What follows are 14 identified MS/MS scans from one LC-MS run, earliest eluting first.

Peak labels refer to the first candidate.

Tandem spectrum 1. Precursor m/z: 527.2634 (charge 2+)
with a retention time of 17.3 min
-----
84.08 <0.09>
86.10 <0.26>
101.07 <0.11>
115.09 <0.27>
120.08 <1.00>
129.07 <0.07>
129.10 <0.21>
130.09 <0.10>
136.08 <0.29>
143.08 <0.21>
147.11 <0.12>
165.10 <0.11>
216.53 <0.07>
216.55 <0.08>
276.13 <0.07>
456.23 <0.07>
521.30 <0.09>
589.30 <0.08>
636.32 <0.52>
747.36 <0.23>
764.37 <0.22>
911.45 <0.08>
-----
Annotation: 84.08 immonium K-NH3 | 101.07 immonium Q | 115.09 a2 | 120.08 immonium F | 129.10 y1-H2O | 130.09 y1-NH3 | 143.08 b2 | 147.11 y1 | 276.13 FQ internal | 456.23 y8++ | 521.30 y5 | 636.32 y6 | 747.36 y7-NH3 | 764.37 y7 | 911.45 y8
Peptide call: AAFQDSSTVK
P(correct): 99%
Theoretical neutral mass: 1052.5138 Da | Backbone bonds with an ion: 5 of 9 | Order not shown by the fragments: S6-V9

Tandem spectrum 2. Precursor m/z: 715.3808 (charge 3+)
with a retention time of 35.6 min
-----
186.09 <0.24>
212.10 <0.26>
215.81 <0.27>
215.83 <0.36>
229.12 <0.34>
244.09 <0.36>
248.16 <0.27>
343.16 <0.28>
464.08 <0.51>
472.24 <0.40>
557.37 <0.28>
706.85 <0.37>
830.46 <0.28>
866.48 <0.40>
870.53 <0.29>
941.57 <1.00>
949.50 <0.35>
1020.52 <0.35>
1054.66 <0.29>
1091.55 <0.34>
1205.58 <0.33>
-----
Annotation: 248.16 y2 | 343.16 b3 | 557.37 y5 | 830.46 y15++ | 870.53 y8 | 941.57 y9 | 1054.66 y10
Peptide call: VDQAASEM(ox)ELIAGQKPVITK
P(correct): 90%
Theoretical neutral mass: 2143.1195 Da | Backbone bonds with an ion: 7 of 19 | Order not shown by the fragments: V1-Q3, S6-L10, G13-K15, P16-I18, T19-K20

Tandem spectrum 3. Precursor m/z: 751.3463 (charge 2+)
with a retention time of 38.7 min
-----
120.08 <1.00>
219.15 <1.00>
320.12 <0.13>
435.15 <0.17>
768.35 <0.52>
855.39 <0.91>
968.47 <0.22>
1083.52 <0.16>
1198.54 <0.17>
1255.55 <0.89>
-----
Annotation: 120.08 immonium F | 219.15 a2 | 320.12 FGD internal | 768.35 y8 | 855.39 y9 | 968.47 y10 | 1083.52 y11 | 1198.54 y12 | 1255.55 y13
Peptide call: VFGDDLSGASMSSTK
P(correct): 90%
Theoretical neutral mass: 1500.6766 Da | Backbone bonds with an ion: 6 of 14 | Order not shown by the fragments: V1-F2, G8-K15

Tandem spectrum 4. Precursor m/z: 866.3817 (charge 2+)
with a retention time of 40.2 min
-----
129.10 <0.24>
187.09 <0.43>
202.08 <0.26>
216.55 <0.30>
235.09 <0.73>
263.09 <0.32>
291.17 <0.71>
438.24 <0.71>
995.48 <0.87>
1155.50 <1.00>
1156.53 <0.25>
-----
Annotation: 129.10 y1-H2O | 202.08 SN internal | 235.09 a2 | 263.09 b2 | 291.17 y3 | 438.24 y4 | 995.48 y9 | 1155.50 y10
Peptide call: MMSNLC(cam)SQQDVFSGK
P(correct): 90%
Theoretical neutral mass: 1730.7426 Da | Backbone bonds with an ion: 5 of 14 | Order not shown by the fragments: S3-L5, S7-V11, S13-K15

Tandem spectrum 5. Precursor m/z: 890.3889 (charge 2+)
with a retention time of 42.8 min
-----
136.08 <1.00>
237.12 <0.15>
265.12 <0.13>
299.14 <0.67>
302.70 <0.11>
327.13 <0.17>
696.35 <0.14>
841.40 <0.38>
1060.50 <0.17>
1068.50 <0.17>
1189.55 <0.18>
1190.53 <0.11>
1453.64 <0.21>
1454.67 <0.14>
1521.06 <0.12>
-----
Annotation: 136.08 immonium Y | 237.12 YT-CO internal | 265.12 YT internal | 299.14 a2 | 327.13 b2 | 696.35 y6 | 841.40 y7-H2O | 1060.50 y9 | 1189.55 y10 | 1453.64 y12
Peptide call: YYTYESNYSGYLEK
P(correct): 90%
Theoretical neutral mass: 1778.7675 Da | Backbone bonds with an ion: 4 of 13 | Order not shown by the fragments: T3-Y4, S6-Y8, S9-K14

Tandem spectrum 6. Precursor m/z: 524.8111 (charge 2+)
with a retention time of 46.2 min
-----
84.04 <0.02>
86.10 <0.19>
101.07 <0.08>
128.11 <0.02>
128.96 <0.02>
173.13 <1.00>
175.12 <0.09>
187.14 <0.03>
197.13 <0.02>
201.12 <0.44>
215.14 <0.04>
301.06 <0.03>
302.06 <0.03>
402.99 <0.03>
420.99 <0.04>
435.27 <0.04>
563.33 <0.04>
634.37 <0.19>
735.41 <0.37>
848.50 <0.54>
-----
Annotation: 84.04 immonium Q-NH3 | 86.10 immonium L/I | 101.07 immonium Q | 173.13 a2 | 175.12 y1 | 187.14 LT-CO internal | 197.13 LT-H2O internal | 201.12 b2 | 215.14 LT internal | 435.27 y3 | 563.33 y4 | 634.37 y5 | 735.41 y6 | 848.50 y7
Peptide call: TVLTAQFLR
P(correct): 99%
Theoretical neutral mass: 1047.6077 Da | Backbone bonds with an ion: 6 of 8 | Order not shown by the fragments: T1-V2, F7-L8

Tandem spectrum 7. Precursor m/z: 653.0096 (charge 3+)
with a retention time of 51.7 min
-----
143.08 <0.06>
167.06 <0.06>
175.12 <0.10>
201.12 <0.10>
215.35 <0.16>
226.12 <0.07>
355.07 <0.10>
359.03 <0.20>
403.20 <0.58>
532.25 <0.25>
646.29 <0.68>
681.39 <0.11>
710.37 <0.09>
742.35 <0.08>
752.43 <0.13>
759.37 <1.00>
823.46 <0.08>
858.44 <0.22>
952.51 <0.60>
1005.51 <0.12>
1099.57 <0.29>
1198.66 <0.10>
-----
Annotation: 143.08 AA internal | 175.12 y1 | 226.12 b2-NH3 | 403.20 y5 | 532.25 y6 | 646.29 y7 | 681.39 b6 | 742.35 y8-NH3 | 752.43 b7 | 759.37 y8 | 823.46 b8 | 858.44 y9 | 952.51 b9 | 1005.51 y10 | 1099.57 b10 | 1198.66 b11
Peptide call: NKPDLIAAEFVLNEGGGGR
P(correct): 99%
Theoretical neutral mass: 1956.0065 Da | Backbone bonds with an ion: 10 of 18 | Order not shown by the fragments: N1-I6

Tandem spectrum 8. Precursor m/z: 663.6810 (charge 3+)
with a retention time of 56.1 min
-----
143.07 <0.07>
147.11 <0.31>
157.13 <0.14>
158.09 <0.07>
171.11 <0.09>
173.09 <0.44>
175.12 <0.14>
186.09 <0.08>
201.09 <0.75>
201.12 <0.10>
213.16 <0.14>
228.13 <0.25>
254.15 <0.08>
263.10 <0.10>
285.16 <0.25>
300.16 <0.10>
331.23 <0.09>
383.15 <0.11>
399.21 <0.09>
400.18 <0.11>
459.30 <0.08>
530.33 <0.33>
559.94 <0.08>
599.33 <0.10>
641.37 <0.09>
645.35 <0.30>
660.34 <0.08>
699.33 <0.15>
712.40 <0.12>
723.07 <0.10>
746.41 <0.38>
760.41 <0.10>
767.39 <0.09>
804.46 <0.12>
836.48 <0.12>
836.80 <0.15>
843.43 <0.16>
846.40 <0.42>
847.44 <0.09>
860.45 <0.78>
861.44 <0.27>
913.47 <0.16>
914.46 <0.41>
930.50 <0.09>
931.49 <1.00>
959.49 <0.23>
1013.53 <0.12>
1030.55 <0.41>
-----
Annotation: 147.11 y1 | 158.09 QG-CO internal | 171.11 VA internal | 173.09 a2 | 186.09 QG internal | 201.09 b2 | 213.16 LV internal | 228.13 VQ internal | 263.10 DF internal | 285.16 VQG internal | 300.16 b3 | 331.23 y3 | 400.18 QGVD internal | 459.30 y4 | 530.33 y5 | 645.35 y6 | 699.33 b7 | 746.41 y7 | 843.43 y8-NH3 | 846.40 b8 | 860.45 y8 | 913.47 y9-H2O | 914.46 y9-NH3 | 931.49 y9 | 959.49 b9 | 1013.53 y10-NH3 | 1030.55 y10
Peptide call: AEVQGVDFLVANTDAQALK
P(correct): 99%
Theoretical neutral mass: 1988.0215 Da | Backbone bonds with an ion: 13 of 18 | Order not shown by the fragments: A1-E2, Q4-D7, A17-L18

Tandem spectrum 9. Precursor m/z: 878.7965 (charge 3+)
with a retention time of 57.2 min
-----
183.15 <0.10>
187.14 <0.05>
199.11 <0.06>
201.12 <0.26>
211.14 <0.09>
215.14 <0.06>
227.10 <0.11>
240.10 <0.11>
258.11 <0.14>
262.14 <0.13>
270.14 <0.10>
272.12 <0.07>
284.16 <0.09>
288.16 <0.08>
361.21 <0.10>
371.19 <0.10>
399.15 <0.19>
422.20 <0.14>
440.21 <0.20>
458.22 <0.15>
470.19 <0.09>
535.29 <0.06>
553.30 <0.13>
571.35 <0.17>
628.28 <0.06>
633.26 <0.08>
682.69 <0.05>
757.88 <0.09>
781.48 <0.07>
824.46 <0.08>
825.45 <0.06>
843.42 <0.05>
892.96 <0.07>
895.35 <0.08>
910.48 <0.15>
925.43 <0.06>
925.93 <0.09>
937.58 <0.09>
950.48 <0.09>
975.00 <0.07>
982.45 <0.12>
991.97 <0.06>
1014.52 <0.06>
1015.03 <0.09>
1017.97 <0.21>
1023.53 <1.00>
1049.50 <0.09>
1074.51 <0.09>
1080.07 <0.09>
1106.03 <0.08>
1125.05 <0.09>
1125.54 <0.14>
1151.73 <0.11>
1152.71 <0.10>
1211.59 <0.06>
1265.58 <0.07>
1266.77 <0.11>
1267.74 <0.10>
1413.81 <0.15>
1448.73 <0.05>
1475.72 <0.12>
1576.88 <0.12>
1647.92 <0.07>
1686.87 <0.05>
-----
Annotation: 183.15 LP-CO internal | 187.14 TL-CO internal | 199.11 PE-CO internal | 201.12 b2 | 211.14 LP internal | 215.14 TL internal | 227.10 PE internal | 262.14 y2 | 270.14 b3-H2O | 288.16 b3 | 361.21 y3 | 399.15 PEGD internal | 458.22 b5-H2O | 470.19 PEGDA internal | 571.35 y5 | 633.26 PEGDAY internal | 781.48 y7 | 824.46 y14++ | 910.48 y16++ | 937.58 y8 | 975.00 y17++ | 1014.52 y18-H2O++ | 1015.03 y18-NH3++ | 1023.53 y18++ | 1080.07 y19++ | 1151.73 y10 | 1413.81 y12 | 1576.88 y13 | 1647.92 y14
Peptide call: SLSSTLPEGDAYFDTIRPLPLVDK
P(correct): 99%
Theoretical neutral mass: 2633.3588 Da | Backbone bonds with an ion: 15 of 23 | Order not shown by the fragments: S1-L2, S4-T5, G9-D10, F13-D14, T15-I16, P18-L19, P20-L21, D23-K24

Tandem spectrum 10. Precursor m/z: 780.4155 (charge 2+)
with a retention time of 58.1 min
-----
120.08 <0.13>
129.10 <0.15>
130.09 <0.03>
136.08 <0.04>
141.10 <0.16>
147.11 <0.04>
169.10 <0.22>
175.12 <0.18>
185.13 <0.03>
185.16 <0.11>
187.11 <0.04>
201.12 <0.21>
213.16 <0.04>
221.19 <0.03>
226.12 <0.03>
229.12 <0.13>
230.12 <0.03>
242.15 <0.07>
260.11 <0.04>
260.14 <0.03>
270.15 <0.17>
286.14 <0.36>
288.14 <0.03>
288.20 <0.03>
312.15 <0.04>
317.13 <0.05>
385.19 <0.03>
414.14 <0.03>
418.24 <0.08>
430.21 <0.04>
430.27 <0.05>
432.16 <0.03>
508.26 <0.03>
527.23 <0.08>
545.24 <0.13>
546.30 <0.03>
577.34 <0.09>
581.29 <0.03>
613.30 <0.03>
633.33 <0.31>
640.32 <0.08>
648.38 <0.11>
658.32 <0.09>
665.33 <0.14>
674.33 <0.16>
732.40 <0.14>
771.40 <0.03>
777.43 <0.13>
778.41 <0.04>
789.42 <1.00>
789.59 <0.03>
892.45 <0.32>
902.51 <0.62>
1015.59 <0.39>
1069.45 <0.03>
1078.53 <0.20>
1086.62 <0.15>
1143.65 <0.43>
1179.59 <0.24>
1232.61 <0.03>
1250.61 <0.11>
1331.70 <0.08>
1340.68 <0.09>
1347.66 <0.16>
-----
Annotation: 169.10 VS-H2O internal | 175.12 y1 | 185.13 AL internal | 187.11 VS internal | 201.12 a2 | 229.12 b2 | 242.15 GAL internal | 260.11 MGA internal | 286.14 b3 | 317.13 GMGA internal | 418.24 y4 | 527.23 b6-H2O | 545.24 b6 | 546.30 y5 | 633.33 y6 | 640.32 b7-H2O | 658.32 b7 | 732.40 y7 | 771.40 b8 | 789.42 y8 | 902.51 y9 | 1015.59 y10 | 1086.62 y11 | 1143.65 y12 | 1331.70 y14
Peptide call: DLGMGALLGVSQGSVR
P(correct): 99%
Theoretical neutral mass: 1558.8137 Da | Backbone bonds with an ion: 12 of 15 | Order not shown by the fragments: D1-L2, G13-V15

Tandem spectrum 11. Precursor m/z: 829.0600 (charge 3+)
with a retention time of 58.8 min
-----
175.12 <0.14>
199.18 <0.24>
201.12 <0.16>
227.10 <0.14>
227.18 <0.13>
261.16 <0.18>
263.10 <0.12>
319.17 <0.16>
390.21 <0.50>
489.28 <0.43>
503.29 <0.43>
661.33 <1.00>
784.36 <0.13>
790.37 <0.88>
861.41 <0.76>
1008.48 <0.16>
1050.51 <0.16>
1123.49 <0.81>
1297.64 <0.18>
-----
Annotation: 175.12 y1 | 199.18 a2 | 227.18 b2 | 261.16 IF internal | 263.10 DF internal | 319.17 y3 | 390.21 y4 | 489.28 y5 | 503.29 b4 | 661.33 y7 | 790.37 y8 | 861.41 y9 | 1008.48 y10 | 1123.49 y11
Peptide call: LIFEIGDSETTGVDFAEGDVAGSR
P(correct): 90%
Theoretical neutral mass: 2484.1656 Da | Backbone bonds with an ion: 11 of 23 | Order not shown by the fragments: F3-E4, I5-V13, G18-D19, G22-S23

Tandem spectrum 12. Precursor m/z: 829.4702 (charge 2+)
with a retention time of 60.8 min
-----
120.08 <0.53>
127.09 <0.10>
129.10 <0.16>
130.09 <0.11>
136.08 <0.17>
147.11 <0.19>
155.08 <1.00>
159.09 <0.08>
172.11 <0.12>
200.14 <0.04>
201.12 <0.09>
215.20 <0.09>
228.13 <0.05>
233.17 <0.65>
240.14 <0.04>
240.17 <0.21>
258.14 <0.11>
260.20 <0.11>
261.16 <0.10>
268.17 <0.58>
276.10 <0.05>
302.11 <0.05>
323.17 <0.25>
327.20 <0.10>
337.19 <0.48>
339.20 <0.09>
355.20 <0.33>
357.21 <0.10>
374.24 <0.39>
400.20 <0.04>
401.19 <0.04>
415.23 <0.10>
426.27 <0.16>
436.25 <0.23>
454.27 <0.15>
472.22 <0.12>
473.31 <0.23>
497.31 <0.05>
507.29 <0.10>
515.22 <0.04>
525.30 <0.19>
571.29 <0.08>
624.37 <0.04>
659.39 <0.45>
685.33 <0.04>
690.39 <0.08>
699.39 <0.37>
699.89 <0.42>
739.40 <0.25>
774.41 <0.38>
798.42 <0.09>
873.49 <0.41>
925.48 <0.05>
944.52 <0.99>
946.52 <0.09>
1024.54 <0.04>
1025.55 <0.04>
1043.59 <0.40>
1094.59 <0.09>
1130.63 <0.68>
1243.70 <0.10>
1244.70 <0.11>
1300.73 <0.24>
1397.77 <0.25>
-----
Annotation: 120.08 immonium F | 127.09 PG-CO internal | 129.10 y1-H2O | 130.09 y1-NH3 | 147.11 y1 | 155.08 PG internal | 159.09 immonium W | 200.14 NI-CO internal | 201.12 LS internal | 228.13 NI internal | 233.17 a2 | 240.14 GLS-H2O internal | 258.14 GLS internal | 260.20 y2 | 261.16 b2 | 268.17 IPG internal | 302.11 DW internal | 327.20 VNI internal | 355.20 PGLS internal | 357.21 y3-NH3 | 374.24 y3 | 400.20 WVN internal | 401.19 VDW internal | 415.23 b4 | 454.27 PGLSV internal | 472.22 AVDW internal | 473.31 y4 | 515.22 DWVN internal | 525.30 PGLSVA internal | 659.39 y5 | 690.39 y13-H2O++ | 699.39 y13++ | 699.89 y13++ isotope | 774.41 y6 | 873.49 y7 | 944.52 y8 | 1043.59 y9 | 1130.63 y10 | 1243.70 y11 | 1244.70 y11 isotope | 1300.73 y12 | 1397.77 y13
Peptide call: FIPGLSVAVDWVNIK
P(correct): 99%
Theoretical neutral mass: 1656.9239 Da | Backbone bonds with an ion: 13 of 14 | Order not shown by the fragments: F1-I2

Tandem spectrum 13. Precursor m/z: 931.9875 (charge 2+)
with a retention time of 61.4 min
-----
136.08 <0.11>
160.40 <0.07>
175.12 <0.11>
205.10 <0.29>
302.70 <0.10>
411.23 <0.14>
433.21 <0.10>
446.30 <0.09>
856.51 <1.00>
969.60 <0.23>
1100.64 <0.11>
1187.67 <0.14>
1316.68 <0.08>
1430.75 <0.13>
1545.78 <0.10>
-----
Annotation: 205.10 b2 | 411.23 PALE internal | 433.21 b4 | 446.30 y4 | 856.51 y8 | 969.60 y9 | 1100.64 y10 | 1187.67 y11 | 1430.75 y14 | 1545.78 y15
Peptide call: FGLDGGESMIPALESVIK
P(correct): 90%
Theoretical neutral mass: 1861.9496 Da | Backbone bonds with an ion: 8 of 17 | Order not shown by the fragments: F1-G2, G5-E7, P11-E14, S15-K18

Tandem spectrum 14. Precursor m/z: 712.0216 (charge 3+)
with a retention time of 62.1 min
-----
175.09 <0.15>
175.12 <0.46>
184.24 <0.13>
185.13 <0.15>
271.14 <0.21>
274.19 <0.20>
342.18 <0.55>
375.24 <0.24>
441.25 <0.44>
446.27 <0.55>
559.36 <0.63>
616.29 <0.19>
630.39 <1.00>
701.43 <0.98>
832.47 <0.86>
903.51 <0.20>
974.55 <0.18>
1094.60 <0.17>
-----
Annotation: 175.12 y1 | 185.13 AL internal | 271.14 b3 | 342.18 b4 | 375.24 y3 | 441.25 b5 | 446.27 y4 | 559.36 y5 | 630.39 y6 | 701.43 y7 | 832.47 y8 | 903.51 y9 | 974.55 y10
Peptide call: AAQAVQAEDFEAAMAALASLR
P(correct): 99%
Theoretical neutral mass: 2133.0525 Da | Backbone bonds with an ion: 12 of 20 | Order not shown by the fragments: A1-Q3, Q6-E11, S19-L20

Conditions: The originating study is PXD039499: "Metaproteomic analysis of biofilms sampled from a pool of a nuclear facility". The protein sample was treated with trypsin for digestion. The instrument used was Q Exactive HF.